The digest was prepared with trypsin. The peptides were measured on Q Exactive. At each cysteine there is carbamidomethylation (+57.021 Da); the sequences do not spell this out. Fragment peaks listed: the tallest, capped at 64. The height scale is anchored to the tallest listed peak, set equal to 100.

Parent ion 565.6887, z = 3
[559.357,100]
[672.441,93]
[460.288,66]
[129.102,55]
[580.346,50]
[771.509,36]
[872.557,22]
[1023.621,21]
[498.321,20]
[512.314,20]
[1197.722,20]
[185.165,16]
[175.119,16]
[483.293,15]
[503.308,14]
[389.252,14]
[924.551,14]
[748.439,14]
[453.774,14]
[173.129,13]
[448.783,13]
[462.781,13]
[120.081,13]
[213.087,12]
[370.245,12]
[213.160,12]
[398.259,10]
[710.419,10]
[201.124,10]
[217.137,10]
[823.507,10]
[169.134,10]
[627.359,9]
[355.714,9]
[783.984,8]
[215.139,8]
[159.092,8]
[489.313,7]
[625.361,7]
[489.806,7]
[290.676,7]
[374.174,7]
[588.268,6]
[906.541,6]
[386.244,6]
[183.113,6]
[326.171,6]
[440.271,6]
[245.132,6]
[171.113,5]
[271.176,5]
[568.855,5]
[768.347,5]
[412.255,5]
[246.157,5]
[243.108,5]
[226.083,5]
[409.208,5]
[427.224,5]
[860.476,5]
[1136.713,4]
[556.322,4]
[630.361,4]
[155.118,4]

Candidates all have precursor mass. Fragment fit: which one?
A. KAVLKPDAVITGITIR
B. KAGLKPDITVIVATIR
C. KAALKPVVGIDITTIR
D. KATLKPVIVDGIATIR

B fits best.

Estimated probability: 99%
Fragment matches: 175.119 -> y1, 389.252 -> y3, 460.288 -> y4, 559.357 -> y5, 672.441 -> y6, 771.509 -> y7, 872.557 -> y8, 1197.722 -> y11, 783.984 -> y15²⁺, 370.245 -> b4, 710.419 -> b7, 355.714 -> b7²⁺, 823.507 -> b8, 412.255 -> b8²⁺, 924.551 -> b9, 462.781 -> b9²⁺, 1023.621 -> b10, 512.314 -> b10²⁺, 1136.713 -> b11, 568.855 -> b11²⁺, 271.176 -> y2-NH3, 183.113 -> b2-NH3, 120.081 -> b3-H2O²⁺, 906.541 -> b9-H2O, 453.774 -> b9-H2O²⁺, 503.308 -> b10-H2O²⁺, 171.113 -> int. GL, 173.129 -> int. TV-CO, 185.165 -> int. VI-CO, 201.124 -> int. TV, 213.087 -> int. PD, 213.160 -> int. VI, 215.139 -> int. IT, 326.171 -> int. PDI